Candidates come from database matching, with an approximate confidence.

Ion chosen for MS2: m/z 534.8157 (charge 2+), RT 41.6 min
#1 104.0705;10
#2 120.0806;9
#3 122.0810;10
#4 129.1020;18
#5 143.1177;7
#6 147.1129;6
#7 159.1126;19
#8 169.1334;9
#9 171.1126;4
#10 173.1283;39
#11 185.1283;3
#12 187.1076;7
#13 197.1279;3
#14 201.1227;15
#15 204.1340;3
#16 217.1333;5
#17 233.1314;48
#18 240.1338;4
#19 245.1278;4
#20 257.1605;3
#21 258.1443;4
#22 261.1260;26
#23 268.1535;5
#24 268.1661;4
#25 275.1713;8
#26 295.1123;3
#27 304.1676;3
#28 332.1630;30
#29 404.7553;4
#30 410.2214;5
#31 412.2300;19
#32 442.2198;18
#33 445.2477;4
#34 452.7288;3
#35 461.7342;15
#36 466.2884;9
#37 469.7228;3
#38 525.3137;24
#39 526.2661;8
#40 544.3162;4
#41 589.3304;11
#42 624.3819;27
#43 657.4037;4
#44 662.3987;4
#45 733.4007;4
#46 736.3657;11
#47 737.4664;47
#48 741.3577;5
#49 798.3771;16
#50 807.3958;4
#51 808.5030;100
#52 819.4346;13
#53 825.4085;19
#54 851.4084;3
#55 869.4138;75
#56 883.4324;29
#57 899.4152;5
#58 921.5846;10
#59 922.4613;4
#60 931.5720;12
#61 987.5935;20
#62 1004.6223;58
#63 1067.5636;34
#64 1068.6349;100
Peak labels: y1 = 147.1129, y2 = 275.1713, y3 = 412.2300, y4 = 525.3137, y5 = 624.3819, y6 = 737.4664, y7 = 808.5030, y7²⁺ = 404.7553, y8 = 921.5846, b2 = 261.1260, b3 = 332.1630, b4 = 445.2477, b5 = 544.3162, b6 = 657.4037, y1-H2O = 129.1020, y2-H2O = 257.1605, y2-NH3 = 258.1443, b2-CH4SO = 197.1279, b3-CH4SO = 268.1661, a2 = 233.1314, a3 = 304.1676
Top hit: M[Oxidation]LALVLHQK - 0.99
Molecular formula: C48H85N13O12S
Monoisotopic mass: 1067.6161 Da
Error: +0.7 ppm
Explained intensity: 38%
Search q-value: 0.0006
Neutral mass: 1067.617 Da
Order not shown by the fragments: none

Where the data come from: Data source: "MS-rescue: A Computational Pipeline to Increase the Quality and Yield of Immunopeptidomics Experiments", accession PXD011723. The sample was obtained from Homo sapiens. Protease treatment was omitted before the peptides were measured. The instrument in this experiment was Orbitrap Fusion Lumos.